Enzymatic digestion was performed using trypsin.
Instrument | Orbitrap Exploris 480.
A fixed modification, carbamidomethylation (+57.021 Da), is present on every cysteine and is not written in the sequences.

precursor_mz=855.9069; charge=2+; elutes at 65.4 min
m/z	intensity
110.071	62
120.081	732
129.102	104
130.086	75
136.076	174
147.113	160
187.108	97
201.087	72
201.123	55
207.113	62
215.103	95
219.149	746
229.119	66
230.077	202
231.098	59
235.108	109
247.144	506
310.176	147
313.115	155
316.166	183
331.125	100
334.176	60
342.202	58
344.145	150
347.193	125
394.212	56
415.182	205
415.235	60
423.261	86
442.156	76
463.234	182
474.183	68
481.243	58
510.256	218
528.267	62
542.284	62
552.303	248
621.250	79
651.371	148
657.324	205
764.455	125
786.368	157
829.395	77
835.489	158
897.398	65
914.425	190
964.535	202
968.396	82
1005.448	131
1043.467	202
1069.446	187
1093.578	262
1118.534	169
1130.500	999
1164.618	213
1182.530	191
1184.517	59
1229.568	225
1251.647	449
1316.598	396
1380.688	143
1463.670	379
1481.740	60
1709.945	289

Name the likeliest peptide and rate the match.
DNTESAEEALVEIYK (very high, 99%)

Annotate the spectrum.
mz,ion
147.113,y1
310.176,y2
423.261,y3
552.303,y4
651.371,y5
764.455,y6
835.489,y7
964.535,y8
1093.578,y9
1164.618,y10
1251.647,y11
1380.688,y12
1481.740,y13
230.077,b2
331.125,b3
129.102,y1-H2O
130.086,y1-NH3
313.115,b3-H2O
442.156,b4-H2O
342.202,LVE internal
136.076,immonium Y

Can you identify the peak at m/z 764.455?
m/z 764.455: y6, the last 6 residues (LVEIYK), charge 1+.